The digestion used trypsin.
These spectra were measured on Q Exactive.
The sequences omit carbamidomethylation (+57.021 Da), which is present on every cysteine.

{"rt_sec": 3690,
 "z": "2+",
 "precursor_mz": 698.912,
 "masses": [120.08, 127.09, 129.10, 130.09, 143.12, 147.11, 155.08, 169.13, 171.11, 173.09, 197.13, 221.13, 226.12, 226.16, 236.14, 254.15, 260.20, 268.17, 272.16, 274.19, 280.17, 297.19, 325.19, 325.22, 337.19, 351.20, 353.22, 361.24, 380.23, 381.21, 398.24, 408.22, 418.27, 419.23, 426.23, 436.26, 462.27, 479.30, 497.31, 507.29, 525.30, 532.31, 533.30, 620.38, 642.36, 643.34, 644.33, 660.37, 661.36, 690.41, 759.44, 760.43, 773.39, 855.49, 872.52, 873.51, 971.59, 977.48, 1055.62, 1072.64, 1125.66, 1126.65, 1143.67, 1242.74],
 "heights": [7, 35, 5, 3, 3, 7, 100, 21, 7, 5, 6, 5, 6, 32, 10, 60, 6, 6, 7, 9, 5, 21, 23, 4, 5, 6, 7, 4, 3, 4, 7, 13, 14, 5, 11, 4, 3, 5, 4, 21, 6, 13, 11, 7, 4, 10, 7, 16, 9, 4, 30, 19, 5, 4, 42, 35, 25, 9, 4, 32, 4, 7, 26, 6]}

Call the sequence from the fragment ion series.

From precursor m/z 698.912 and charge 2+, the neutral mass comes to 1395.809 Da.

y ions, from the C-terminus, starting at water plus a proton (19.018):
y1 147.11: +128.09 = K
y2 260.20: +113.09 = L/I
y3 361.24: +101.04 = T
y4 418.27: +57.03 = G
y5 532.31: +114.04 = N
y6 660.37: +128.06 = Q
y7 759.44: +99.07 = V
y8 872.52: +113.08 = L/I
y9 971.59: +99.07 = V
y10 1072.64: +101.05 = T
y11 1143.67: +71.03 = A
y12 1242.74: +99.07 = V
The gap from the last y ion to the whole peptide (MH+) is 154.08, which corresponds to a mass that would fit G + P

Starting from a proton (1.007), the b series reads from the N-terminus:
b2 155.08: +154.07 = a mass that would fit G + P
b3 254.15: +99.07 = V
b4 325.19: +71.04 = A
b5 426.23: +101.04 = T
b6 525.30: +99.07 = V

These steps get as far as <154.07>VATVLVQNGTLK, leaving the gaps open. Read L as L or I.

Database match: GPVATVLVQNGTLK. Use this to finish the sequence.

GP weighs 154.074, for the gap of 154.07.
The peptide's calculated mass is 1395.809 Da.

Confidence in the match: 99%
Assignments: 127.09: a2, 129.10: y1-H2O, 130.09: y1-NH3, 143.12: VA-CO internal, 147.11: y1, 155.08: b2, 169.13: PV-CO internal, 171.11: VA internal, 173.09: AT internal, 197.13: PV internal, 226.16: a3, 236.14: b3-H2O, 254.15: b3, 260.20: y2, 268.17: PVA internal, 272.16: VAT internal, 297.19: a4, 325.19: b4, 361.24: y3, 398.24: a5, 408.22: b5-H2O, 418.27: y4, 426.23: b5, 507.29: b6-H2O, 525.30: b6, 532.31: y5, 620.38: b7-H2O, 642.36: y6-H2O, 643.34: y6-NH3, 660.37: y6, 759.44: y7, 855.49: y8-NH3, 872.52: y8, 971.59: y9, 1055.62: y10-NH3, 1072.64: y10, 1125.66: y11-H2O, 1126.65: y11-NH3, 1143.67: y11, 1242.74: y12